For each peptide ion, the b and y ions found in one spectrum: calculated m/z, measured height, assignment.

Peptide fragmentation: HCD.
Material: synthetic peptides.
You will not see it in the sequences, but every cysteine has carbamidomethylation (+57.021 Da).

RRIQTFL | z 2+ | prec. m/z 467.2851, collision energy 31
132.102  100 "y(1)"
279.170  100 "y(2)"
328.204  67 "b(5)^2"
401.738  67 "b(6)^2"
277.680  33 "b(4)^2"
621.361  33 "y(5)"

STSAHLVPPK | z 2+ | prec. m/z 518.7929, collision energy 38
341.218  100 "y(3)"
244.166  60 "y(2)"
597.299  45 "b(6)"
696.367  32 "b(7)"
484.215  30 "b(5)"
147.113  20 "y(1)"
189.087  8 "b(2)"
440.287  6 "y(4)"
345.719  4 "y(6)^2"
848.499  4 "y(8)"
690.430  3 "y(6)"
761.467  3 "y(7)"

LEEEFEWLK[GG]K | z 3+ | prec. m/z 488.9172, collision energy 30
688.414  100 "y(4)"
389.251  99 "y(2)"
502.335  94 "y(3)"
243.134  74 "b(2)"
501.219  40 "b(4)"
817.457  31 "y(5)"
964.525  26 "y(6)"
372.177  23 "b(3)"
147.113  21 "y(1)"
648.288  21 "b(5)"
777.330  16 "b(6)"
482.766  11 "y(6)^2"
344.711  9 "y(4)^2"
1093.568  6 "y(7)"
611.809  4 "y(8)^2"
251.671  3 "y(3)^2"
963.409  3 "b(7)"

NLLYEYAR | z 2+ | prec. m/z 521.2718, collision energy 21
814.409  100 "y(6)"
701.325  98 "y(5)"
228.134  62 "b(2)"
341.218  44 "b(3)"
538.262  20 "y(4)"
409.219  7 "y(3)"
407.708  5 "y(6)^2"
464.250  4 "y(7)^2"
175.119  2 "y(1)"
246.156  2 "y(2)"
351.166  1 "y(5)^2"
633.324  1 "b(5)"

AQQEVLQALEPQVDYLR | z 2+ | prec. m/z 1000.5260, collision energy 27
890.473  100 "y(7)"
1132.600  43 "y(9)"
1019.516  42 "y(8)"
1203.637  42 "y(10)"
1444.779  37 "y(12)"
1331.695  34 "y(11)"
556.273  21 "b(5)"
868.452  18 "b(8)"
457.204  16 "b(4)"
669.357  15 "b(6)"
1110.579  12 "b(10)"
981.536  10 "b(9)"
1543.848  10 "y(13)"
451.266  9 "y(3)"
797.415  9 "b(7)"
328.162  8 "b(3)"
566.293  8 "y(4)"
200.103  6 "b(2)"
1672.891  5 "y(14)"
175.119  4 "y(1)"
288.203  2 "y(2)"
665.362  2 "y(5)"
793.420  2 "y(6)"
900.978  2 "y(15)^2"

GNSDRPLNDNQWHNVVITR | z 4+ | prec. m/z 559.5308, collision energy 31
688.684  100 "y(17)^3"
389.251  38 "y(3)"
701.430  36 "y(6)"
488.319  32 "y(4)"
172.072  30 "b(2)"
838.489  24 "y(7)"
419.748  23 "y(7)^2"
633.839  21 "y(10)^2"
659.673  21 "y(16)^3"
512.788  20 "y(8)^2"
691.352  20 "y(11)^2"
621.331  17 "y(15)^3"
748.374  17 "y(12)^2"
587.388  16 "y(5)"
175.119  14 "y(1)"
276.167  10 "y(2)"
740.369  10 "b(7)"
1024.569  7 "y(8)"
569.297  5 "y(14)^3"
576.817  5 "y(9)^2"
853.442  5 "y(14)^2"
259.104  3 "b(3)"
530.232  2 "b(5)"
804.916  2 "y(13)^2"
687.668  1 "b(18)^3"
726.698  1 "y(18)^3"
824.864  1 "b(14)^2"

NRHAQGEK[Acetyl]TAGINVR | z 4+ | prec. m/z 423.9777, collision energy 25
558.336  100 "y(5)"
388.230  42 "y(3)"
482.241  29 "b(8)^2"
629.373  23 "y(6)"
532.765  21 "b(9)^2"
355.513  18 "b(9)^3"
501.314  18 "y(4)"
596.794  17 "b(11)^2"
397.189  11 "b(7)^2"
321.830  8 "b(8)^3"
568.284  7 "b(10)^2"
379.192  6 "b(10)^3"
607.306  6 "b(5)"
175.119  4 "y(1)"
274.187  4 "y(2)"
479.247  4 "b(4)"
793.370  4 "b(7)"
251.161  3 "y(4)^2"
304.157  3 "b(5)^2"
398.199  3 "b(11)^3"
408.210  3 "b(3)"
730.421  3 "y(7)"
271.151  2 "b(2)"
315.190  1 "y(6)^2"
332.667  1 "b(6)^2"
664.327  1 "b(6)"

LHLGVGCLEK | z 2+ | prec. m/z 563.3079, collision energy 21
251.150  100 "b(2)"
875.466  68 "y(8)"
506.766  49 "y(9)^2"
364.234  46 "b(3)"
762.381  38 "y(7)"
606.292  13 "y(5)"
520.324  12 "b(5)"
147.113  5 "y(1)"
705.360  4 "y(6)"
979.503  4 "b(9)"
276.155  3 "y(2)"
421.256  3 "b(4)"
549.270  2 "y(4)"
850.460  2 "b(8)"
577.346  1 "b(6)"

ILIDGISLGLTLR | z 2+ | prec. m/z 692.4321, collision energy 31
227.175  100 "b(2)"
759.472  89 "y(7)"
1044.605  86 "y(10)"
1157.689  67 "y(11)"
929.578  52 "y(9)"
559.356  38 "y(5)"
672.440  19 "y(6)"
512.308  15 "b(5)"
872.556  13 "y(8)"
175.119  9 "y(1)"
389.251  8 "y(3)"
1270.773  7 "y(12)"
455.286  5 "b(4)"
340.259  4 "b(3)"
502.335  4 "y(4)"
288.203  3 "y(2)"
712.424  2 "b(7)"
625.392  1 "b(6)"

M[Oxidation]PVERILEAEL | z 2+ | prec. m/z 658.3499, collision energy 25
592.803  100 "b(10)^2"
528.281  36 "b(9)^2"
1055.555  23 "b(9)"
492.763  21 "b(8)^2"
984.518  19 "b(8)"
855.476  15 "b(7)"
132.102  11 "y(1)"
261.145  11 "y(2)"
1184.598  11 "b(10)"
972.536  10 "y(8)"
332.182  8 "y(3)"
344.164  8 "b(3)"
1071.604  8 "y(9)"
245.095  7 "b(2)"
1168.657  7 "y(10)"
461.224  6 "y(4)"
742.392  6 "b(6)"
843.493  4 "y(7)"
428.241  3 "b(7)^2"
574.308  3 "y(5)"
584.832  3 "y(10)^2"
473.206  2 "b(4)"
629.308  2 "b(5)"
371.699  1 "b(6)^2"

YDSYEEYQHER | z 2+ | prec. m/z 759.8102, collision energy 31
990.428  100 "y(7)"
861.385  61 "y(6)"
732.342  60 "y(5)"
279.098  57 "b(2)"
366.130  48 "b(3)"
569.279  45 "y(4)"
175.119  44 "y(1)"
620.765  42 "y(9)^2"
441.220  33 "y(3)"
1240.523  33 "y(9)"
1153.491  29 "y(8)"
678.279  20 "y(10)^2"
304.162  17 "y(2)"
577.249  17 "y(8)^2"
495.717  9 "y(7)^2"
1355.550  8 "y(10)"

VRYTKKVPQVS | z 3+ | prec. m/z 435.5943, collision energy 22
550.832  100 "b(9)^2"
600.367  73 "b(10)^2"
106.050  21 "y(1)"
205.118  16 "y(2)"
438.277  14 "b(7)^2"
388.742  4 "b(6)^2"
486.803  2 "b(8)^2"
648.383  2 "b(5)"
875.546  2 "b(7)"
324.695  1 "b(5)^2"
520.288  1 "b(4)"
529.298  1 "y(5)"
657.393  1 "y(6)"